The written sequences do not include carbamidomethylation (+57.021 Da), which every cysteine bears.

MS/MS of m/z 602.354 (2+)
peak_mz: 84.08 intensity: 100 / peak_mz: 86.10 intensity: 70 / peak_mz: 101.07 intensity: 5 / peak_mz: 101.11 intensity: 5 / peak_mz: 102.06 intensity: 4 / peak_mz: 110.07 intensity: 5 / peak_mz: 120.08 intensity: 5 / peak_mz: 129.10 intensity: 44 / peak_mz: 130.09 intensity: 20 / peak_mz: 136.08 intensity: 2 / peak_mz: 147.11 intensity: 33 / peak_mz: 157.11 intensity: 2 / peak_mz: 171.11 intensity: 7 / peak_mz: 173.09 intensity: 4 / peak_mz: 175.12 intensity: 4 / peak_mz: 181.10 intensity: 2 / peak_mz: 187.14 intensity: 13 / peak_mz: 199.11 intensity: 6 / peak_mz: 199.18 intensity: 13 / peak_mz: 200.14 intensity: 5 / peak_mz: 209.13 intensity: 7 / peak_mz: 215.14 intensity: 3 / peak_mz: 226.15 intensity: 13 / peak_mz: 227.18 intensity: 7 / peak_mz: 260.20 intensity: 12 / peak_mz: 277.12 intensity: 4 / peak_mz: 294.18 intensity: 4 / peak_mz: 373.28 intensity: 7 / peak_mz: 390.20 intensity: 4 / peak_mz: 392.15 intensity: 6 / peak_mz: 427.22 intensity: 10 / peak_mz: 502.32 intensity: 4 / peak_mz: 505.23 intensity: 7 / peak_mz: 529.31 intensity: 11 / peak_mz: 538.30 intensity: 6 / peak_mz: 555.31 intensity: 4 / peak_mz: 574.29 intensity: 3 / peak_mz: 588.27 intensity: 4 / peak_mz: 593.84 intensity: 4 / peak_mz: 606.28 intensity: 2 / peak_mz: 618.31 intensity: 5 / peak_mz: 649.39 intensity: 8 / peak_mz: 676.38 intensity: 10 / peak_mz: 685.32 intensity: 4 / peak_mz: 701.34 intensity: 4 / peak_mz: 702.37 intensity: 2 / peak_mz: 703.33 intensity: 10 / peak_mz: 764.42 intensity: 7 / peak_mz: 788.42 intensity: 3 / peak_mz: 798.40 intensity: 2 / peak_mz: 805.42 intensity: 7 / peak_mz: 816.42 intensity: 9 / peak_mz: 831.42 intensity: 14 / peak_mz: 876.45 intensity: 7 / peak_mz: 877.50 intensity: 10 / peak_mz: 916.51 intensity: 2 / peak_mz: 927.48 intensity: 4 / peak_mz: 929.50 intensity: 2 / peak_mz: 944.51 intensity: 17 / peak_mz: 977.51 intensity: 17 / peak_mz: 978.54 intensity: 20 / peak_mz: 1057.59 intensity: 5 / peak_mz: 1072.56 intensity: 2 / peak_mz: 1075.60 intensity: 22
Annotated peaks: 147.11 -> y1; 260.20 -> y2; 373.28 -> y3; 502.32 -> y4; 649.39 -> y5; 764.42 -> y6; 877.50 -> y7; 978.54 -> y8; 1075.60 -> y9; 538.30 -> y9++; 226.15 -> b2; 555.31 -> b5; 702.37 -> b6; 831.42 -> b7; 944.51 -> b8; 1057.59 -> b9; 129.10 -> y1-H2O; 130.09 -> y1-NH3; 209.13 -> b2-NH3; 927.48 -> b8-NH3; 101.11 -> a1; 916.51 -> a8; 593.84 -> precursor-NH3++; 171.11 -> int. PT-CO; 181.10 -> int. PT-H2O; 187.14 -> int. TL-CO; 199.11 -> int. PT; 199.18 -> int. LI-CO; 215.14 -> int. TL; 227.18 -> int. LI; 277.12 -> int. FE; 390.20 -> int. FEL; 392.15 -> int. DFE; 427.22 -> int. PTLD; 505.23 -> int. LDFE; 574.29 -> int. PTLDF; 703.33 -> int. PTLDFE; 84.08 -> immonium K-NH3; 86.10 -> immonium L/I; 102.06 -> immonium E; 120.08 -> immonium F
Possible peptides:
  KPTLDFELIK (confident, 99%)
Mods: none
Monoisotopic mass: 1202.6911 Da
Intensity explained: 82%
Bond coverage: 9 of 9
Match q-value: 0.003
Order not shown by the fragments: none

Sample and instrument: The study covers Aedes aegypti and Dengue virus. Digestion of the proteins employed trypsin.